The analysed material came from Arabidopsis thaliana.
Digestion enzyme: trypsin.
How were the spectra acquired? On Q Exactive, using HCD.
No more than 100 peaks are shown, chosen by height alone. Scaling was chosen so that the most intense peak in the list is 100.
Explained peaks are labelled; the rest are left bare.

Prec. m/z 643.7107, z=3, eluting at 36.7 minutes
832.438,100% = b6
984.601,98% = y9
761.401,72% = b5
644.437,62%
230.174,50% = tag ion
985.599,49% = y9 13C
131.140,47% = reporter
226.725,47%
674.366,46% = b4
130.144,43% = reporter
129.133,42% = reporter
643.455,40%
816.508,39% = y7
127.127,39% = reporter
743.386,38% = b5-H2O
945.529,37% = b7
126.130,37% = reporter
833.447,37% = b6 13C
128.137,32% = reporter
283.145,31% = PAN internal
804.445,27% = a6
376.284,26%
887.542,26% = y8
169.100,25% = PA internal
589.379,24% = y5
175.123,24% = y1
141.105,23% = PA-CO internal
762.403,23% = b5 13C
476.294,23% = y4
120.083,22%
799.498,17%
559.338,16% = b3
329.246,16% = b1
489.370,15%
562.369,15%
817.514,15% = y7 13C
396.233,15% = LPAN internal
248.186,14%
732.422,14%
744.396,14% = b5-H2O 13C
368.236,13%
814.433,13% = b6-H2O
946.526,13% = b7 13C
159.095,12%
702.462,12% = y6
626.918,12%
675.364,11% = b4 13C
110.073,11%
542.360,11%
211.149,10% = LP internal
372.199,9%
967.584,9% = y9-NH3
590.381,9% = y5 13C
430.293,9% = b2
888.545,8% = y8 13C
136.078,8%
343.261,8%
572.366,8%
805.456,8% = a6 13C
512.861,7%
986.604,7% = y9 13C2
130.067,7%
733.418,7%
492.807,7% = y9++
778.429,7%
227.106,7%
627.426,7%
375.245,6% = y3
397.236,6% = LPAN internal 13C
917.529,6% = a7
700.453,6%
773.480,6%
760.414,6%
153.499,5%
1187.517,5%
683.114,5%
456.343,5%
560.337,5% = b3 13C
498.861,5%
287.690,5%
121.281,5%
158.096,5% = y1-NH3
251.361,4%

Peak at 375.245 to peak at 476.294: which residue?
Observed 101.049, residue mass 101.048, matched to threonine (T).

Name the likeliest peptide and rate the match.
* (tmt)-VTEDSALPANLLTTVR: confident